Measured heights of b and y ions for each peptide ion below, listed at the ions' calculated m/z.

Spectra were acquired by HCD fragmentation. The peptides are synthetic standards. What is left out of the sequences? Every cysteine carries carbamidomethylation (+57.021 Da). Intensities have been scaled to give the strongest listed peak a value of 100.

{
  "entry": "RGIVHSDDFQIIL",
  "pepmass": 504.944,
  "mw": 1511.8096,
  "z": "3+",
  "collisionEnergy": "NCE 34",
  "mz_array": [132.1019, 245.1860, 282.1743, 325.6903, 327.2139, 383.2037, 426.2823, 440.7172, 514.2514, 563.3412, 578.2807, 634.8228, 650.3733, 765.4002, 880.4272, 1027.4956, 1155.5542],
  "intensity_array": [18, 13, 4, 3, 2, 10, 12, 85, 54, 13, 100, 5, 3, 3, 16, 19, 12],
  "label": ["y1", "y2", "b5(2+)", "b6(2+)", "b3", "b7(2+)", "b4", "b8(2+)", "b9(2+)", "b5", "b10(2+)", "b11(2+)", "b6", "b7", "b8", "b9", "b10"]
}

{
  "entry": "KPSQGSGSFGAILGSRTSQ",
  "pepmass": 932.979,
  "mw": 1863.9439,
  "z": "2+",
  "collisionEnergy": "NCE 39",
  "mz_array": [147.0764, 226.1550, 234.1084, 313.1870, 335.1561, 491.2572, 498.2671, 578.2892, 585.2991, 635.3107, 729.3526, 748.3948, 765.9048, 861.4789, 868.9318, 932.5160, 989.5374, 1004.4796, 1117.5636, 1136.6058, 1223.6378, 1230.6477, 1280.6593, 1367.6914, 1424.7129, 1552.7714, 1639.8035],
  "intensity_array": [57, 88, 18, 13, 7, 10, 14, 16, 8, 100, 5, 94, 4, 58, 11, 34, 94, 11, 12, 48, 26, 6, 46, 29, 55, 7, 7],
  "label": ["y1", "b2", "y2", "b3", "y3", "y4", "b5", "y5", "b6", "y6", "b8", "y7", "b16(2+)", "y8", "y18(2+)", "y9", "y10", "b11", "b12", "y11", "y12", "b13", "y13", "y14", "y15", "y16", "y17"]
}

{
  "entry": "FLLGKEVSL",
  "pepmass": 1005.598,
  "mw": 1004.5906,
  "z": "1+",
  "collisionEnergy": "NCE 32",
  "mz_array": [261.1598, 374.2438, 431.2653, 559.3602, 575.3399, 632.3614, 688.4028, 745.4454, 787.4713],
  "intensity_array": [95, 21, 14, 24, 25, 21, 100, 15, 49],
  "label": ["b2", "b3", "b4", "b5", "y5", "y6", "b6", "y7", "b7"]
}

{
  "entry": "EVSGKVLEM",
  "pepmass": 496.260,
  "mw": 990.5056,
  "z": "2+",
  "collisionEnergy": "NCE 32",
  "mz_array": [150.0583, 229.1183, 279.1009, 382.2046, 392.1850, 491.2534, 501.2667, 600.3351, 619.3484, 676.3698, 713.4192, 763.4019, 842.4618, 862.4703],
  "intensity_array": [100, 15, 7, 1, 2, 1, 5, 4, 5, 9, 5, 35, 2, 3],
  "label": ["y1", "b2", "y2", "y7(2+)", "y3", "y4", "b5", "b6", "y5", "y6", "b7", "y7", "b8", "y8"]
}

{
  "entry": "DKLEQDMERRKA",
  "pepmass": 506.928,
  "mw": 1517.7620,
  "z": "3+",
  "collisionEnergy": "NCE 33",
  "mz_array": [244.1292, 265.6797, 357.2133, 395.7213, 453.2347, 486.2558, 517.2640, 530.3521, 573.2664, 581.7853, 638.3273],
  "intensity_array": [9, 3, 4, 18, 2, 1, 13, 2, 5, 45, 100],
  "label": ["b2", "y4(2+)", "b3", "y6(2+)", "y7(2+)", "b4", "y8(2+)", "y4", "b9(2+)", "y9(2+)", "y10(2+)"]
}